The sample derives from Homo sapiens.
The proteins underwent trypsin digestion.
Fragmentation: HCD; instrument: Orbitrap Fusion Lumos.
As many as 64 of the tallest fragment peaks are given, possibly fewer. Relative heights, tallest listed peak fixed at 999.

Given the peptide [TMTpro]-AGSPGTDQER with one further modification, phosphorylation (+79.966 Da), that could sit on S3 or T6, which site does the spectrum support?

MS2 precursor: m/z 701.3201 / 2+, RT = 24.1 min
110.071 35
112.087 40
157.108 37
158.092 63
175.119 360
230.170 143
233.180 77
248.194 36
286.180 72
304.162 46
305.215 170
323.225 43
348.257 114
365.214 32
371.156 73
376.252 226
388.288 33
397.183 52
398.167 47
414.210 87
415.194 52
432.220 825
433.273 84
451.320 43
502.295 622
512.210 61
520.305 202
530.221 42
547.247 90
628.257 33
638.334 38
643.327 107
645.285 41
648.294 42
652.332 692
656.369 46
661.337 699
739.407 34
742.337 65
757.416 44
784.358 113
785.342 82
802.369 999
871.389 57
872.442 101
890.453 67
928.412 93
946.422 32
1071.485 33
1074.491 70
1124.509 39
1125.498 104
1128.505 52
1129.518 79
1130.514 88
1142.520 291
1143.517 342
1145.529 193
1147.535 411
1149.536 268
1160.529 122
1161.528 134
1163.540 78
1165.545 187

With the modification on S3 there is a fit to y5 at 648.294 and y7 at 802.369; with it on T6 there is not. The peptide is [TMTpro]-AGS[Phospho]PGTDQER; the site is S3.

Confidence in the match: very strong, 99%
Fragment ions: immonium R-NH3 112.087, y1-H2O 157.108, y1-NH3 158.092, y1 175.119, y2 304.162, cleaved tag 305.215, a1 348.257, int. PGTD 371.156, b1 376.252, y3-H2O 414.210, y3-NH3 415.194, y3 432.220, b2 433.273, b3-H3PO4 502.295, y4-NH3 530.221, y4 547.247, int. PGTDQE 628.257, y5 648.294, prec-H3PO4^2 652.332, b5-H3PO4 656.369, b6-H3PO4 757.416, y7-H2O 784.358, y7-NH3 785.342, y7 802.369, y8-H3PO4 871.389, b7-H3PO4 872.442, y9-H3PO4 928.412